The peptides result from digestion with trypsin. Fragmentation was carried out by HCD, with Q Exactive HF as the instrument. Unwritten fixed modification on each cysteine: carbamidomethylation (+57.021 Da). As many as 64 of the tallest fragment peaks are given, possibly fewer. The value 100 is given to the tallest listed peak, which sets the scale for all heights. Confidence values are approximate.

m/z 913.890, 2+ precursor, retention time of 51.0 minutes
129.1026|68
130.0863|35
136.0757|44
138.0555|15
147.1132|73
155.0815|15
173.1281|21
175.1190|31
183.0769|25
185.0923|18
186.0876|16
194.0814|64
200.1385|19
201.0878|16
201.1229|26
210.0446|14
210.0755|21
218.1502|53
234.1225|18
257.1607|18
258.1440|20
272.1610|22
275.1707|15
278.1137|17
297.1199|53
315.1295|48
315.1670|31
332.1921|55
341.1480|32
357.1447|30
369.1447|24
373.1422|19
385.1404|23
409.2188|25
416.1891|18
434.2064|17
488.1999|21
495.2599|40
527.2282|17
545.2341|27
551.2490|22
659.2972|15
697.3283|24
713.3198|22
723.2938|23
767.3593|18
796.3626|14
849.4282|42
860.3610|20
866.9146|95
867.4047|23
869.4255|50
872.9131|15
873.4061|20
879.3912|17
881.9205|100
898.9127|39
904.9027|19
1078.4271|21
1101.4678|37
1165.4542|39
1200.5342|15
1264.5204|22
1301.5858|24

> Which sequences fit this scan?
{"EANFTVSSMHGDM(+15.99)EQK": 0.99}

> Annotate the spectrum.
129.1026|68 [y1-H2O+]
130.0863|35 [y1-NH3+]
136.0757|44 [?]
138.0555|15 [?]
147.1132|73 [y1+]
155.0815|15 [?]
173.1281|21 [?]
175.1190|31 [?]
183.0769|25 [b2-H2O+]
185.0923|18 [?]
186.0876|16 [?]
194.0814|64 [?]
200.1385|19 [?]
201.0878|16 [b2+]
201.1229|26 [?]
210.0446|14 [?]
210.0755|21 [?]
218.1502|53 [?]
234.1225|18 [?]
257.1607|18 [y2-H2O+]
258.1440|20 [y2-NH3+]
272.1610|22 [?]
275.1707|15 [y2+]
278.1137|17 [?]
297.1199|53 [b3-H2O+]
315.1295|48 [b3+]
315.1670|31 [?]
332.1921|55 [?]
341.1480|32 [?]
357.1447|30 [?]
369.1447|24 [?]
373.1422|19 [?]
385.1404|23 [?]
409.2188|25 [?]
416.1891|18 [?]
434.2064|17 [?]
488.1999|21 [?]
495.2599|40 [?]
527.2282|17 [?]
545.2341|27 [b5-H2O+]
551.2490|22 [y4+]
659.2972|15 [y6-CH4SO+]
697.3283|24 [?]
713.3198|22 [?]
723.2938|23 [y6+]
767.3593|18 [?]
796.3626|14 [y7-CH4SO+]
849.4282|42 [?]
860.3610|20 [y7+]
866.9146|95 [?]
867.4047|23 [?]
869.4255|50 [?]
872.9131|15 [?]
873.4061|20 [?]
879.3912|17 [?]
881.9205|100 [?]
898.9127|39 [?]
904.9027|19 [?]
1078.4271|21 [y9+]
1101.4678|37 [y10-CH4SO+]
1165.4542|39 [y10+]
1200.5342|15 [y11-CH4SO+]
1264.5204|22 [y11+]
1301.5858|24 [?]

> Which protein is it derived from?
RNA helicase (eif-4a3, Q9BL61, Caenorhabditis elegans), residues 287 to 302; the same sequence is also encoded elsewhere (other genes: 1).

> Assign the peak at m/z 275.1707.
The annotation at m/z 275.1707 is y2+, which stands for the last 2 residues (QK), charge 1+.

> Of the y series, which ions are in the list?
y1, y2, y4, y6, y7, y9, y10 and y11.